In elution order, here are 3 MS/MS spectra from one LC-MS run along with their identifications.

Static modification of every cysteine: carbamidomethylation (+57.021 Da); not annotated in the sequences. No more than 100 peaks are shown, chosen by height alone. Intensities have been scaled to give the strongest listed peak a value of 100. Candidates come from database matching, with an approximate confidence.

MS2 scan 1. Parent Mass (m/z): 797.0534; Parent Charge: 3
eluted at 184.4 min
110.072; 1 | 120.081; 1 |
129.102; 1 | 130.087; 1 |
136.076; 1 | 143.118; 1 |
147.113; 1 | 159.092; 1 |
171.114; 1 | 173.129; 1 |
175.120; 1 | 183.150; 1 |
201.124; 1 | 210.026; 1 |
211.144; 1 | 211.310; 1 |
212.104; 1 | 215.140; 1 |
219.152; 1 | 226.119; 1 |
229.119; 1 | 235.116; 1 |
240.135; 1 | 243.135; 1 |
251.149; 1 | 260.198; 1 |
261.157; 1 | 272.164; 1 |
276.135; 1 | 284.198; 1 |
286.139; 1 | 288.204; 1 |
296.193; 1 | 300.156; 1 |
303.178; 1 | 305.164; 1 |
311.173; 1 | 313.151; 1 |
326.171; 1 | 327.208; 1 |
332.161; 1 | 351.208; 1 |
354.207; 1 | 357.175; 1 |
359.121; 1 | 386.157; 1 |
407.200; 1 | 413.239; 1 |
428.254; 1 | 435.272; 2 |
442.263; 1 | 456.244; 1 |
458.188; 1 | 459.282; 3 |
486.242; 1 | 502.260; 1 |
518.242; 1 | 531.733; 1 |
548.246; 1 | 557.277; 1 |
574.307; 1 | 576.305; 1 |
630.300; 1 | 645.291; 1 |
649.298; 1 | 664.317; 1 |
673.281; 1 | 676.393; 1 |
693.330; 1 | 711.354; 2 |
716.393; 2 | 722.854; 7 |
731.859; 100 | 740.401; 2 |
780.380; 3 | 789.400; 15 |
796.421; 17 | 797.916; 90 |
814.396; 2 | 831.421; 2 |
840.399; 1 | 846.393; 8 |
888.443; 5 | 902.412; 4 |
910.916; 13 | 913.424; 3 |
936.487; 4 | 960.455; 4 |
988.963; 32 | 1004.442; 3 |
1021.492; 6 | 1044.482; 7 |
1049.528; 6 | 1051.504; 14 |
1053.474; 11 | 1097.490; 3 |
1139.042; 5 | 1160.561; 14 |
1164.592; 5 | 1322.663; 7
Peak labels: y1 +R = 175.120 | y3 +QR = 459.282 | y4 +D = 574.307 | y11(2+) = 731.859 | y13(2+) +ND = 846.393 | y14(2+) +E = 910.916 | y15(2+) +V = 960.455 | y16(2+) +G = 988.963 | y17(2+) +E = 1053.474 | b2 +LG = 171.114 | b3 +I = 284.198 | b4 +E = 413.239 | y4-17 = 557.277 | y11-18(2+) = 722.854 | y12-18(2+) = 780.380 | y14-17(2+) = 902.412 | y17-18(2+) = 1044.482 | a2 = 143.118 | int VE-28 = 201.124 | int IE-28 = 215.140 | int VE = 229.119 | int IE = 243.135 | int EGV = 286.139 | int GIE = 300.156 | int PSF = 332.161 | int GIEG = 357.175 | int END = 359.121 | int VEND = 458.188 | int PSFW = 518.242 | immonium F = 120.081 | immonium W = 159.092
First choice: LGIEGVENDPSFWELEDQRR
Match probability: 0.90
Modified residues: none; Formula: C104H157N29O36; Calculated mass: 2388.1346 Da; Explained intensity: 46%; Taxon: Toxoplasma gondii

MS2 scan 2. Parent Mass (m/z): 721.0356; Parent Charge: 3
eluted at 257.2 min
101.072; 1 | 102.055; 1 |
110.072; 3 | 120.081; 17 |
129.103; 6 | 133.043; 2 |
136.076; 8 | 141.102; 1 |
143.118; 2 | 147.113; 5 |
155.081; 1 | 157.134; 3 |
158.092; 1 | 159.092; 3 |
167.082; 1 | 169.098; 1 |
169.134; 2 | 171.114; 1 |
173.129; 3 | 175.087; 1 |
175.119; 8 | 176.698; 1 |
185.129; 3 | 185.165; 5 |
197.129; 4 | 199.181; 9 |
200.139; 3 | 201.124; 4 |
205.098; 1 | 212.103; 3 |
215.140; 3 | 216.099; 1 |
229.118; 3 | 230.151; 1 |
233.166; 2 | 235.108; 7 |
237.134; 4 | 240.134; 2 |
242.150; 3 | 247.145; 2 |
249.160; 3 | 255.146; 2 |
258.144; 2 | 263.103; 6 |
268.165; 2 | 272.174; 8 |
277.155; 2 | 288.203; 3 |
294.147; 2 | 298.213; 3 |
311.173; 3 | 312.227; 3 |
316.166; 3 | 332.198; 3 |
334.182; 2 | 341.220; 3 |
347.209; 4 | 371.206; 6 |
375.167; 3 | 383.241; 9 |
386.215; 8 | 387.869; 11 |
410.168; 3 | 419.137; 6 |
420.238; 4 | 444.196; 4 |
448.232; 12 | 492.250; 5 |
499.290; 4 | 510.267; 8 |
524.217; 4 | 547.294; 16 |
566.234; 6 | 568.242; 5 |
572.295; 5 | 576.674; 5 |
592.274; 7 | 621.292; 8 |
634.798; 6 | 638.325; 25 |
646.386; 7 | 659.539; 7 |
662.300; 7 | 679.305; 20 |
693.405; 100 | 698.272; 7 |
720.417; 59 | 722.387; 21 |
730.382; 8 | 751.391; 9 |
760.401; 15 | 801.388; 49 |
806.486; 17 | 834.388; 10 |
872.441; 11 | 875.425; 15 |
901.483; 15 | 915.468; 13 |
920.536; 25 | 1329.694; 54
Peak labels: y1 +K = 147.113 | y3 +HV = 383.241 | y6 +PNV = 693.405 | y6(2+) = 347.209 | y7 +L = 806.486 | y8 +N = 920.536 | y11 +FDF = 1329.694 | b3 +LLA = 298.213 | y1-18 = 129.103 | a2 = 199.181 | int PNV = 311.173 | int PNVH = 448.232 | int FDFN = 524.217 | immonium H = 110.072 | immonium F = 120.081 | immonium C(cam) = 133.043
First choice: LLACTCIFDFNLPNVHVK
Match probability: 0.90
Modified residues: only the fixed ones; Formula: C98H153N25O26S2; Calculated mass: 2160.0860 Da; Explained intensity: 33%

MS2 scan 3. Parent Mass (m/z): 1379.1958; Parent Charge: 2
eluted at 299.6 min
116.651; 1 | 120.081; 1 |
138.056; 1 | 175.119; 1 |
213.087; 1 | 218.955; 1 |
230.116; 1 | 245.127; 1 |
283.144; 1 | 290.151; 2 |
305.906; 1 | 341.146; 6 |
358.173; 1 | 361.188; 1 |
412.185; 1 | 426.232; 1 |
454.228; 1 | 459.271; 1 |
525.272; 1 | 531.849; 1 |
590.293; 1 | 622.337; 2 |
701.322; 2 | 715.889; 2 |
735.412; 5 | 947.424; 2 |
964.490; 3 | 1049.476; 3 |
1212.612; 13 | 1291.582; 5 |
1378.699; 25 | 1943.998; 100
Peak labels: y1 +R = 175.119 | y4 +GVQ = 459.271 | y5 +Y = 622.337 | y6 +I = 735.412 | y8 +ND = 964.490 | y10 +TF = 1212.612 | y17 = 1943.998 | b3 +AAF = 290.151 | b4 +A = 361.188 | b7 +PDQ = 701.322 | int PD = 213.087 | int PDQ = 341.146 | int APDQ = 412.185 | immonium F = 120.081
First choice: AAFAPDQIPVSFSTITFNDIYGVQR
Match probability: 0.90
Modified residues: none; Formula: C127H189N31O38; Calculated mass: 2756.3810 Da; Explained intensity: 75%; Taxon: Toxoplasma gondii

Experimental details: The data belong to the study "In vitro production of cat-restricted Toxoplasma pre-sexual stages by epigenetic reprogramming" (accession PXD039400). The study covers Homo sapiens and Toxoplasma gondii RH. Recorded for this sample: strain: RH AP2XII-1 mAID / AP2XI-2 mAID; material: infected human foreskin fibroblast cells; genotype: AP2XII-1 and AP2XI-2 conditional double knockdown (auxin-inducible degron); treatment: indole-3-acetic acid (AP2 depletion); time: 48 h; medium: DMEM with 10% fetal bovine serum. Peptides were produced with trypsin as the protease. These spectra were measured on Q Exactive HF.